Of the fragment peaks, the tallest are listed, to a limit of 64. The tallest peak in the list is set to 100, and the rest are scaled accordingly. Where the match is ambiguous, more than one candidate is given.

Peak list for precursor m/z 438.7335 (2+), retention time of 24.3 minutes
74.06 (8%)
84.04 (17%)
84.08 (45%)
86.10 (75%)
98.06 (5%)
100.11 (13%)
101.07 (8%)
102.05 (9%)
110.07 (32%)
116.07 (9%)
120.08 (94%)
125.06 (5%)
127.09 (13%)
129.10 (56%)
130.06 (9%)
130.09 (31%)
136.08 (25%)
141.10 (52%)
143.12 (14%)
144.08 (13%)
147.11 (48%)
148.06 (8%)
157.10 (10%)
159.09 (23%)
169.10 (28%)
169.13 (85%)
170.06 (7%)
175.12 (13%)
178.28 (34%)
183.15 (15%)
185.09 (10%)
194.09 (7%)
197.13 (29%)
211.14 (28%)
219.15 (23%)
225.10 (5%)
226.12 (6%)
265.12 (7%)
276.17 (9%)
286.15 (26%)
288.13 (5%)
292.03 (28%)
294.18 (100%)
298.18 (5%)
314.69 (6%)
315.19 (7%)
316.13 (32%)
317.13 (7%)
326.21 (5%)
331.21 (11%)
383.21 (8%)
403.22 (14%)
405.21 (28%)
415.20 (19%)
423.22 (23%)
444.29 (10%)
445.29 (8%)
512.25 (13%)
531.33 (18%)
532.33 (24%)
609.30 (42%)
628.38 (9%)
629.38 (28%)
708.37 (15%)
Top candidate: APVWEFK (very high)
Mods: none
Elemental formula: C44H61N9O10
Share of listed intensity explained: 47%
Cleavages seen: 6 of 6
Observed mass: 875.452 Da
Specificity: one end was not made by the enzyme
Stretches of unproven order: none
Peak assignments:
74.06 (8%) unknown
84.04 (17%) immonium E-H2O
84.08 (45%) immonium K-NH3
86.10 (75%) unknown
98.06 (5%) unknown
100.11 (13%) unknown
101.07 (8%) unknown
102.05 (9%) immonium E
110.07 (32%) unknown
116.07 (9%) unknown
120.08 (94%) immonium F
125.06 (5%) unknown
127.09 (13%) unknown
129.10 (56%) y1-H2O
130.06 (9%) unknown
130.09 (31%) y1-NH3
136.08 (25%) unknown
141.10 (52%) a2
143.12 (14%) unknown
144.08 (13%) unknown
147.11 (48%) y1
148.06 (8%) unknown
157.10 (10%) unknown
159.09 (23%) immonium W
169.10 (28%) b2
169.13 (85%) unknown
170.06 (7%) unknown
175.12 (13%) unknown
178.28 (34%) unknown
183.15 (15%) unknown
185.09 (10%) unknown
194.09 (7%) unknown
197.13 (29%) unknown
211.14 (28%) unknown
219.15 (23%) unknown
225.10 (5%) unknown
226.12 (6%) unknown
265.12 (7%) unknown
276.17 (9%) y2-H2O
286.15 (26%) unknown
288.13 (5%) unknown
292.03 (28%) unknown
294.18 (100%) y2
298.18 (5%) unknown
314.69 (6%) unknown
315.19 (7%) unknown
316.13 (32%) unknown
317.13 (7%) unknown
326.21 (5%) unknown
331.21 (11%) unknown
383.21 (8%) PVW internal
403.22 (14%) y6(2+)
405.21 (28%) y3-H2O
415.20 (19%) VWE internal
423.22 (23%) y3
444.29 (10%) unknown
445.29 (8%) unknown
512.25 (13%) PVWE internal
531.33 (18%) unknown
532.33 (24%) unknown
609.30 (42%) y4
628.38 (9%) unknown
629.38 (28%) unknown
708.37 (15%) y5

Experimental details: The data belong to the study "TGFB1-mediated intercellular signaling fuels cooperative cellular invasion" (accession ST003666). The sample analysed here came from Homo sapiens. Experimental condition: material: conditioned medium; strain: follower subpopulation. Digested with trypsin. Instrument: Thermo Orbitrap Fusion Lumos Tribrid (fragmentation by HCD).